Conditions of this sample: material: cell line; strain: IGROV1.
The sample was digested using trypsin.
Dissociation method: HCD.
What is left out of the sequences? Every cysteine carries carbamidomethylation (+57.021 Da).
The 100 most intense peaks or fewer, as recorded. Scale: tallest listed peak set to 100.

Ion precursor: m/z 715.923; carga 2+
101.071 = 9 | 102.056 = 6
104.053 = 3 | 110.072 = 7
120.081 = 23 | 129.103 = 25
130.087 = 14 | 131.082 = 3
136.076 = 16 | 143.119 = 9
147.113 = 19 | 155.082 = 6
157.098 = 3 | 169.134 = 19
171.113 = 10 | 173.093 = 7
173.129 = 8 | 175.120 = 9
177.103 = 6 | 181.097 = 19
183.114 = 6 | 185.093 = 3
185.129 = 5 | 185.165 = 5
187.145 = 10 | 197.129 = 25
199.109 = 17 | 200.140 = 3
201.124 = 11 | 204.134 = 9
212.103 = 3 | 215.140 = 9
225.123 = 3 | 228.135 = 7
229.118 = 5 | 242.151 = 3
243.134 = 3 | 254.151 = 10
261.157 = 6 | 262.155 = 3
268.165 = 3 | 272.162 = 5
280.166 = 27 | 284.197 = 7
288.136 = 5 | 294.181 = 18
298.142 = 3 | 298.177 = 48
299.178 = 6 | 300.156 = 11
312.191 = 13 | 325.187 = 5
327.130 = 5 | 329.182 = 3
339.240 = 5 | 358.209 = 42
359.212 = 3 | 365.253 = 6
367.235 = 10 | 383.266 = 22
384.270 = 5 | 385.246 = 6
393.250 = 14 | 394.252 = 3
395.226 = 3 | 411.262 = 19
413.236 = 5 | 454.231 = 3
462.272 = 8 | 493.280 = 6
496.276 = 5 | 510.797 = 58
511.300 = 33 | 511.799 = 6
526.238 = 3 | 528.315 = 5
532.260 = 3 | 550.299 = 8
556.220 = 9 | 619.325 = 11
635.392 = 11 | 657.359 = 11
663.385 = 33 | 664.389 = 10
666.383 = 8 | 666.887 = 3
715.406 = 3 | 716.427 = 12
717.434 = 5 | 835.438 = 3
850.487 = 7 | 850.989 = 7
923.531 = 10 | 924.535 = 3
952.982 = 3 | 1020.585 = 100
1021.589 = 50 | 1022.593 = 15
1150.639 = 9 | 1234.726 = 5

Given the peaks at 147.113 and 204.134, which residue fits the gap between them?
The spacing comes out at 57.021. That corresponds to glycine (G), residue mass 57.021.

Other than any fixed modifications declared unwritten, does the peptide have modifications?
No.

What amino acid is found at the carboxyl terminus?
K, lysine.

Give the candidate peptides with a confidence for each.
1) VPTIPPNLAGIPGGK: 99%

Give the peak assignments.
147.113 is y1 | 204.134 is y2 | 261.157 is y3 | 358.209 is y4 | 528.315 is y6 | 923.531 is y10 | 462.272 is y10²⁺ | 1020.585 is y11 | 510.797 is y11²⁺ | 1234.726 is y13 | 666.383 is y14²⁺ | 197.129 is b2 | 298.177 is b3 | 411.262 is b4 | 129.103 is y1-H2O | 130.087 is y1-NH3 | 280.166 is b3-H2O | 393.250 is b4-H2O | 169.134 is a2 | 383.266 is a4 | 143.119 is GI-CO internal | 155.082 is PG internal | 171.113 is GI internal | 181.097 is PT-H2O internal | 185.129 is LA internal | 187.145 is TI-CO internal | 199.109 is PT internal | 200.140 is NL-CO internal | 212.103 is PN internal | 215.140 is TI internal | 228.135 is NL internal | 242.151 is LAG internal | 268.165 is GIP internal | 294.181 is PTI-H2O internal | 312.191 is PTI internal | 325.187 is PNL internal | 493.280 is PPNLA internal | 550.299 is PPNLAG internal | 299.178 is b3 isotope | 359.212 is y4 isotope | 384.270 is a4 isotope | 394.252 is b4-H2O isotope | 511.300 is y11²⁺ isotope | 511.799 is y11²⁺ 2nd isotope | 666.887 is y14²⁺ isotope | 924.535 is y10 isotope | 1021.589 is y11 isotope | 1022.593 is y11 2nd isotope

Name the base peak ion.
m/z 1020.585 is due to y11, that is, the last 11 residues (PPNLAGIPGGK), charge 1+.

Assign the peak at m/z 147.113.
The ion y1 gives the peak at m/z 147.113; it corresponds to the last residue (K), charge 1+.

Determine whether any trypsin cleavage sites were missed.
There are none.

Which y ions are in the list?
y1, y2, y3, y4, y6, y10, y11, y13 and y14.